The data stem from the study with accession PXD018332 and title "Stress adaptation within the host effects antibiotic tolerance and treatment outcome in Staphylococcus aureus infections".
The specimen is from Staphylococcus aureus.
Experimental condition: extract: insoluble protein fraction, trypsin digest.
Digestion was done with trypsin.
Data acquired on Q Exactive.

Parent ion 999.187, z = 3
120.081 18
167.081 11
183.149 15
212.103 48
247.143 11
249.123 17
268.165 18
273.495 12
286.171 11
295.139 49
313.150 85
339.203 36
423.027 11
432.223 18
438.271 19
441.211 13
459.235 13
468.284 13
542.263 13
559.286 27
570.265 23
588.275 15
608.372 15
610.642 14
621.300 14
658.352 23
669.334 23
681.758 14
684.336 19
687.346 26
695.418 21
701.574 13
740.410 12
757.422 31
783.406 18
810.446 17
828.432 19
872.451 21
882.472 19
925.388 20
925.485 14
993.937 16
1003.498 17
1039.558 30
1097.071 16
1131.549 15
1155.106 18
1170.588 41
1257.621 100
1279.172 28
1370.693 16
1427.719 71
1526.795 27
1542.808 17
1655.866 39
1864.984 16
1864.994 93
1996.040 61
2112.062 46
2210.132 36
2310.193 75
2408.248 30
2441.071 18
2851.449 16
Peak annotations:
ion	m/z
y4	468.284
y6 +LN	695.418
y7 +D	810.446
y9 +TQ	1039.558
y10 +M	1170.588
y11 +S	1257.621
y12 +I	1370.693
y13 +G	1427.719
y14 +V	1526.795
y18	1864.994
y19 +M	1996.040
y21 +VD	2210.132
y22^2 +V	1155.106
y23 +V	2408.248
b5	441.211
b6 +F	588.275
b7 +V	687.346
b11	1131.549
b6-H2O	570.265
b7-H2O	669.334
internal-PN	212.103
internal-FV	247.143
internal-TF	249.123
internal-PIG	268.165
internal-PNT-H2O	295.139
internal-PNT	313.150
internal-PIGA	339.203
internal-PIGAV	438.271
internal-PNTFV	559.286
internal-PNTFVV	658.352
imm F	120.081
ID: GAPNTFVVVDMPIGAVGISMTQDLNHALK 0.99
Modified residues: none
Chemical formula: C132H215N35O40S2
Theoretical neutral mass: 2994.5307 Da
Intensity explained: 61%
Protein match: 3-methyl-2-oxobutanoate hydroxymethyltransferase (panB, Q931E6)
Protein's organism: Staphylococcus aureus
Measured neutral mass: 2994.539 Da
Residues whose order the peaks leave open: G1-T5, V9-D10, P12-A15, T21-Q22, L24-N25, H26-K29